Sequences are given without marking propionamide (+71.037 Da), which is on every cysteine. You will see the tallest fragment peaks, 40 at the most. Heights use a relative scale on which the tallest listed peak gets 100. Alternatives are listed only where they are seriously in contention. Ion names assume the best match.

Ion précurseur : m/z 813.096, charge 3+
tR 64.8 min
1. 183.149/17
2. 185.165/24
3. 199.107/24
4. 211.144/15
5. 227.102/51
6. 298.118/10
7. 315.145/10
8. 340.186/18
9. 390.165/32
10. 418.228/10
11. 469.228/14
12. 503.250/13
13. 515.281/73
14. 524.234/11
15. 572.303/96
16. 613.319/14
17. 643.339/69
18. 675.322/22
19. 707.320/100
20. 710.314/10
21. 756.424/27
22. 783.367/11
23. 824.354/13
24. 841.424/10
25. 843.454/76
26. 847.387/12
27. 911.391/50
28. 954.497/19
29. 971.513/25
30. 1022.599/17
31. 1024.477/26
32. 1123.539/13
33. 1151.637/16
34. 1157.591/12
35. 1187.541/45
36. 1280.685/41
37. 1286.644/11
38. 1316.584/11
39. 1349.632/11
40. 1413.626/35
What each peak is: 418.228 -> y4, 515.281 -> y5, 572.303 -> y6, 643.339 -> y7, 756.424 -> y8, 843.454 -> y9, 971.513 -> y10, 1157.591 -> y11, 1286.644 -> y12, 1022.599 -> b10, 1151.637 -> b11, 1280.685 -> b12, 841.424 -> b15^2, 183.149 -> internal LP-CO, 211.144 -> internal LP, 315.145 -> internal WQ, 340.186 -> internal PLE, 469.228 -> internal PLEE, 783.367 -> internal PLEEWQ
Hits:
* KLASQGNLPLEEWQSLAGPPSSK [90%]
Mods: none
Formula: C108H173N29O35
Cleavages seen: 10 of 22
Protein: Peroxisomal bifunctional enzyme (EHHADH, A0AAA9SND8)
Protein positions: 700-722
Observed mass: 2436.266 Da
Order not shown by the fragments: K1-L10, P20-K23

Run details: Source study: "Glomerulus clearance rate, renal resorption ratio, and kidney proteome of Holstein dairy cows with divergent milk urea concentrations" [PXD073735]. The analysed material came from Bos taurus. Sample details: strain: German Holstein; material: kidney cortex and medulla; medium: total mixed ration, 15% crude protein. The protease here was trypsin. Spectra from Q Exactive HF.